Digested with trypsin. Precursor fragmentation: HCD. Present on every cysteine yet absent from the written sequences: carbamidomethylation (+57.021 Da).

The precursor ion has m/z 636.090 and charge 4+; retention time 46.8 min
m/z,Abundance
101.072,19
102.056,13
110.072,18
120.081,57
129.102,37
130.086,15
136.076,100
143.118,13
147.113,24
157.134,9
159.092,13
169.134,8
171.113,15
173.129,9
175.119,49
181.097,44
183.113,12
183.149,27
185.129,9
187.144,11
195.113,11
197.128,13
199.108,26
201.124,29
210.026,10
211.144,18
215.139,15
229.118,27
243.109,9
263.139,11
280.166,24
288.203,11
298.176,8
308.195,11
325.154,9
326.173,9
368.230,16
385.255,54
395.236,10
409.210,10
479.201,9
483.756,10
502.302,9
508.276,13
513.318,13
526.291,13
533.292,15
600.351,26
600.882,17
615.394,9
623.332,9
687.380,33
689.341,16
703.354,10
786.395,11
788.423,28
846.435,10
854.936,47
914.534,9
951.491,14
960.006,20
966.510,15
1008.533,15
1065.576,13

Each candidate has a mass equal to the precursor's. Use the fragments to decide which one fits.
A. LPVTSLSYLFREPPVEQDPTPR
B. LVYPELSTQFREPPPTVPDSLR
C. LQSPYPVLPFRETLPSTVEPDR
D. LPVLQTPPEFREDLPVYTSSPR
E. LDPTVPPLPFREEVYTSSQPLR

The answer is E, LDPTVPPLPFREEVYTSSQPLR.

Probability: 0.99
Peak annotations: 101.072 -> imm Q | 102.056 -> imm E | 120.081 -> imm F | 136.076 -> imm Y | 169.134 -> int. VP-CO | 171.113 -> int. PT-CO | 175.119 -> y1+ | 181.097 -> int. PT-H2O | 183.149 -> int. PL-CO | 195.113 -> int. PP | 197.128 -> int. VP | 199.108 -> int. PT | 201.124 -> a2+ | 211.144 -> int. PL | 229.118 -> b2+ | 263.139 -> int. VY | 288.203 -> y2+ | 298.176 -> a3+ | 308.195 -> int. PPL | 326.173 -> b3+ | 368.230 -> y3-NH3+ | 385.255 -> y3+ | 409.210 -> b4-H2O+ | 508.276 -> b5-H2O+ | 513.318 -> y4+ | 526.291 -> b5+ | 600.351 -> y5+ | 687.380 -> y6+ | 788.423 -> y7+ | 854.936 -> y14++ | 951.491 -> y8+ | 960.006 -> y16++ | 1008.533 -> y17++